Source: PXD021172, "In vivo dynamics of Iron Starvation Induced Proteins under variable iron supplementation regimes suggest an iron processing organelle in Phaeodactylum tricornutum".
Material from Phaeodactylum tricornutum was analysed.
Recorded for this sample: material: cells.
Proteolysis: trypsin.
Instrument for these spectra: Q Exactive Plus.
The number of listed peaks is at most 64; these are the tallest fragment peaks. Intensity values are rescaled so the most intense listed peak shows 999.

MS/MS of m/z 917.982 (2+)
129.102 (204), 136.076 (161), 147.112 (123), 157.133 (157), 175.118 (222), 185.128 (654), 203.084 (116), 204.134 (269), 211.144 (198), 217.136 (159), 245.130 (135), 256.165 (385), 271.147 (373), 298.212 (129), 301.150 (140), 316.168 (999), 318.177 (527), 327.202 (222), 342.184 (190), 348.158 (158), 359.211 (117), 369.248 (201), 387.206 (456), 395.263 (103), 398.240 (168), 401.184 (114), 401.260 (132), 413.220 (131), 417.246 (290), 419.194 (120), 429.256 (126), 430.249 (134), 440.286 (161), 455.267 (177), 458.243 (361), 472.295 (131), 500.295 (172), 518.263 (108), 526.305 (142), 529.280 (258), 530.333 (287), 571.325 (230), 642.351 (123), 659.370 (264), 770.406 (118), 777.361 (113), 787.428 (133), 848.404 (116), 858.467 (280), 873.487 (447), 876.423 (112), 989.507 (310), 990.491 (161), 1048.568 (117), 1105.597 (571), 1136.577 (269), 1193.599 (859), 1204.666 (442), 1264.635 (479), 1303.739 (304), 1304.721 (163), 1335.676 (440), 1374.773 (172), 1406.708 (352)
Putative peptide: LAMLAAAGFMAQELVNGK
Confidence: 99%
Bond coverage: 16 of 17 | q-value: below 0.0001 | Species: Phaeodactylum tricornutum | Neutral mass: 1833.949 Da
Fragment assignments: 147.112 [y1], 204.134 [y2], 318.177 [y3], 417.246 [y4], 530.333 [y5], 659.370 [y6], 787.428 [y7], 858.467 [y8], 989.507 [y9], 1136.577 [y10], 1193.599 [y11], 1264.635 [y12], 1335.676 [y13], 1406.708 [y14], 185.128 [b2], 316.168 [b3], 429.256 [b4], 500.295 [b5], 571.325 [b6], 129.102 [y1-H2O], 301.150 [y3-NH3], 642.351 [y6-NH3], 770.406 [y7-NH3], 157.133 [a2], 401.260 [a4], 472.295 [a5], 203.084 [int(AM)], 217.136 [int(ML-CO)], 245.130 [int(ML)], 256.165 [int(LAA)], 327.202 [int(LVN)], 387.206 [int(AMLA)]